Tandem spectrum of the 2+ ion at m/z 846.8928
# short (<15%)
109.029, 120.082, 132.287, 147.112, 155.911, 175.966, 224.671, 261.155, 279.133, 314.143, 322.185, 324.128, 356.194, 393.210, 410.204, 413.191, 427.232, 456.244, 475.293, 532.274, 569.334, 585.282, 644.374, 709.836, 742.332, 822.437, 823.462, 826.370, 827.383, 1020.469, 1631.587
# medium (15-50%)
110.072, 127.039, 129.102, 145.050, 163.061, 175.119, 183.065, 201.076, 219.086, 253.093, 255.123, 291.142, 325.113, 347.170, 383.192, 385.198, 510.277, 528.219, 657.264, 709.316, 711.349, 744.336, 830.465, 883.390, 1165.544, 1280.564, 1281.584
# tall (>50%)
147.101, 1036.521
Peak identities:
mz,ion
110.072,imm(H)
120.082,imm(F)
175.119,y1
324.128,internal-AHD
385.198,a4
413.191,b4
510.277,y4
528.219,b5
657.264,b6
709.316,b13(2+)
711.349,y6
826.370,y7
1036.521,y9
1165.544,y10
1280.564,b12
ID: FGAHDEPIDSNPHTR (high)
Calculated monoisotopic mass: 1691.7652 Da | Precursor mass error: +3.5 ppm | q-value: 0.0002 | From protein: Uncharacterized protein (CHLRE_12g497200v5, A8JGM3) | Location: 293-307 | Protein's organism: Chlamydomonas reinhardtii | Measured neutral mass: 1691.771 Da | Residues whose order the peaks leave open: F1-H4, P7-I8, S10-N11

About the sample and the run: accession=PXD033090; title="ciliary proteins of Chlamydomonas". Sample source (organism): Chlamydomonas reinhardtii. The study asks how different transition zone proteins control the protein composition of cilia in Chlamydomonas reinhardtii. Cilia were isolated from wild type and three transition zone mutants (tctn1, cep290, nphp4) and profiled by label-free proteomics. Experimental condition: strain: 21gr (CC-1690, mt+); genotype: wild type; material: cilia. Cleaved with trypsin. Mass spectrometer Q Exactive HF, fragmentation HCD.